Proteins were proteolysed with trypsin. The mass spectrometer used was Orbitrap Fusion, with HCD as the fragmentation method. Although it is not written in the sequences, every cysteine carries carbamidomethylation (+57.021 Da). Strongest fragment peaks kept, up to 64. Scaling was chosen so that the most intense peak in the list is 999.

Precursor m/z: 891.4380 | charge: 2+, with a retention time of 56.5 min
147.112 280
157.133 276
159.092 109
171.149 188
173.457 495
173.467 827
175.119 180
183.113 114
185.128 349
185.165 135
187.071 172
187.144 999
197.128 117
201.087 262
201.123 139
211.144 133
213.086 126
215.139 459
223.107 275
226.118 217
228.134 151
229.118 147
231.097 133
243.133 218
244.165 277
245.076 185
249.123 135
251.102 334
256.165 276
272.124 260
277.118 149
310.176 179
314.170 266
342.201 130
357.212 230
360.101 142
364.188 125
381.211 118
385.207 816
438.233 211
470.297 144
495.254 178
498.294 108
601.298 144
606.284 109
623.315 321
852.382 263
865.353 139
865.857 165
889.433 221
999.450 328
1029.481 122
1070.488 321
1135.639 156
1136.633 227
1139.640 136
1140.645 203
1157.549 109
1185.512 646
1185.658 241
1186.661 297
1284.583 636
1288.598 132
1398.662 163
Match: LAAEIVDAFNDQGGAYK
How sure: almost certain, 99%
Modifications: none
Calculated monoisotopic mass: 1780.8632 Da
Error: -1.0 ppm
Share of listed intensity explained: 41%
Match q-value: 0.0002
Residues whose order the peaks leave open: L1-A2, N10-D11
Peak labels: y1 (147.11) | a2 (157.13) | b2 (185.13) | b3 (256.17) | internal AAE (272.12) | y2 (310.18) | internal AEI (314.17) | internal EIV (342.20) | a4 (357.21) | y3-NH3 (364.19) | y3 (381.21) | b4 (385.21) | y4 (438.23) | a5 (470.30) | y5 (495.25) | b5 (498.29) | y6-NH3 (606.28) | y6 (623.32) | y8 (852.38) | y9 (999.45) | y10 (1070.49) | y11 (1185.51) | y12 (1284.58)